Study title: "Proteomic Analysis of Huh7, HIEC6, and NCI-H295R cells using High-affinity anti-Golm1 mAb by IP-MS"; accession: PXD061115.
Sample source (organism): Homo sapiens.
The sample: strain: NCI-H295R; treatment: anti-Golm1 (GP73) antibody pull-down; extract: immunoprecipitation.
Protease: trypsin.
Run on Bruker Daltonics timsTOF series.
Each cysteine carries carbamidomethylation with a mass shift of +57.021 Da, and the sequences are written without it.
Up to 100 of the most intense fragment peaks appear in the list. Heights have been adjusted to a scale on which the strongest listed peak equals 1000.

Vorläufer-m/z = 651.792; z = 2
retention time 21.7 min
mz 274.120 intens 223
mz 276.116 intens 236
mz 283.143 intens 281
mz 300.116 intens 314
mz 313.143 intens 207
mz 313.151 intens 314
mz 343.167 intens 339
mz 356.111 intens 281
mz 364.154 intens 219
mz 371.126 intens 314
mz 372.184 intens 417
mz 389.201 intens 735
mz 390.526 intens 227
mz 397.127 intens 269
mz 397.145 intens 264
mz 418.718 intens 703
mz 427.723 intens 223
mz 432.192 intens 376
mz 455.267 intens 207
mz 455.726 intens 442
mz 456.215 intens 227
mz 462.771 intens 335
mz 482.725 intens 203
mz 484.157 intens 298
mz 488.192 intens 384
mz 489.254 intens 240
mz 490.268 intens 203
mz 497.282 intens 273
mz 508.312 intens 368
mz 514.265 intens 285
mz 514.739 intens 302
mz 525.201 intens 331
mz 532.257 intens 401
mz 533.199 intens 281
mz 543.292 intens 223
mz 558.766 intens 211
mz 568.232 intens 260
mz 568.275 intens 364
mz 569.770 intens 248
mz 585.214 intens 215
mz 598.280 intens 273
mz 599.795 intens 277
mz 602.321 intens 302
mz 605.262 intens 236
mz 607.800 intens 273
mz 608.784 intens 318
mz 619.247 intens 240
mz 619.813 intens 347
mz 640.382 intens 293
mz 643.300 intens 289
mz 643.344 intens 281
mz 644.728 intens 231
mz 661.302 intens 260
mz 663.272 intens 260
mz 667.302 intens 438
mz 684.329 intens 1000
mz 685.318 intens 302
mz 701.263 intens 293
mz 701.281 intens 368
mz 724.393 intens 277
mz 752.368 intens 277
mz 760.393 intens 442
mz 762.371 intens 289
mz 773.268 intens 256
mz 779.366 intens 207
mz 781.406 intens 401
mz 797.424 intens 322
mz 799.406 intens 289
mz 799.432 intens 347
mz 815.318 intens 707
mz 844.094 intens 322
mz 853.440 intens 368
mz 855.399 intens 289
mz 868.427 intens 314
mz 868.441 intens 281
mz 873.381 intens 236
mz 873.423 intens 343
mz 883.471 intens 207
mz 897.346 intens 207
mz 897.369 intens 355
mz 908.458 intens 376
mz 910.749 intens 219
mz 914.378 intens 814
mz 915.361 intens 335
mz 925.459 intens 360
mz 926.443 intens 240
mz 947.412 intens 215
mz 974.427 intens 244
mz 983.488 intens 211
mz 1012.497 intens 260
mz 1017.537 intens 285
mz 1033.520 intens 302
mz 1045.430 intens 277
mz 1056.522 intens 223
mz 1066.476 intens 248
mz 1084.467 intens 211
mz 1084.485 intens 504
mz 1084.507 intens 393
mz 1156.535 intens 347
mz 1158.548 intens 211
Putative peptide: DDPSQSANVLGEA (prob. 99%)
Modifications: none; Monoisotopic mass: 1301.5735 Da; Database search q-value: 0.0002; Observed mass: 1301.569 Da; Termini: one end was not made by the enzyme; Residues the ladder does not order: D1-Q5, S6-A7, E12-A13
Peaks accounted for:
ion	m/z
y3	276.116
y4	389.201
y6	602.321
y8	760.393
b7	701.281
b8	815.318
b9	914.378
b11	1084.485
b5-H2O	525.201
b9-NH3	897.369
b11-H2O	1066.476
a3	300.116